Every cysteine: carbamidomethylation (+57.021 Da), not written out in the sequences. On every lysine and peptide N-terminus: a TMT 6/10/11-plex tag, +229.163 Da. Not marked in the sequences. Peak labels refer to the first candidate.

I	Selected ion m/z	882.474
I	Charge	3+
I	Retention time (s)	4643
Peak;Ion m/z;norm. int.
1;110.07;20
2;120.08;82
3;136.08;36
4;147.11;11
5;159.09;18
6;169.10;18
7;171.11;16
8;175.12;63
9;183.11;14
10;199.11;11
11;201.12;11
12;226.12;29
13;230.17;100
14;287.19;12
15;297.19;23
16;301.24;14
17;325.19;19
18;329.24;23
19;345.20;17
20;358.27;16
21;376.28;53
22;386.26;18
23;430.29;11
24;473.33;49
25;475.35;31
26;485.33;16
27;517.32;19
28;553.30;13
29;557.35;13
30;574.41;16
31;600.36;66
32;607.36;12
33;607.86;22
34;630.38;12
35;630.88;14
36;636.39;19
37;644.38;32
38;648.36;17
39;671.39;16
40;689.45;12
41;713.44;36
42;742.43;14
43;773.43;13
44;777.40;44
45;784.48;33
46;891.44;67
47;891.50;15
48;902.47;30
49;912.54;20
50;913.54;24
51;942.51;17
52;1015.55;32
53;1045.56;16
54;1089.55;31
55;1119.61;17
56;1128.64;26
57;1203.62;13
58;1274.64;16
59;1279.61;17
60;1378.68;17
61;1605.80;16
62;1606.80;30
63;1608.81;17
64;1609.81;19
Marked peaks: {"376.28": "y1 +K", "475.35": "y2 +V", "574.41": "y3 +V", "689.45": "y4 +D", "891.50": "y6 +SD", "1119.61": "y8 +DI", "430.29": "b2 +TV", "517.32": "b3 +S", "648.36": "b4 +M", "777.40": "b5 +E", "891.44": "b6 +N", "1089.55": "b8 +PT", "358.27": "y1-H2O", "226.12": "int(PAG)", "325.19": "int(PAGV)", "553.30": "int(PAGVID)", "230.17": "cleaved tag"}
Likeliest peptide: TVSMENPTPAGVIDISDDVVK
ID confidence: 99%
PTMs: only the fixed ones
Calculated monoisotopic mass: 2644.4035 Da
Intensity explained: 32%
Bonds covered: 12 of 20
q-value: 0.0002

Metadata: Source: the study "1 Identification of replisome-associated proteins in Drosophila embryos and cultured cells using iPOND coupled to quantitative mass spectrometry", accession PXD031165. Derived from Drosophila melanogaster. Sample details: extract: iPOND streptavidin pull-down of EdU-labelled nascent chromatin; multiplexed conditions: EdU pulse and thymidine chase replicates. Digestion of the proteins employed trypsin. Dissociation method: HCD.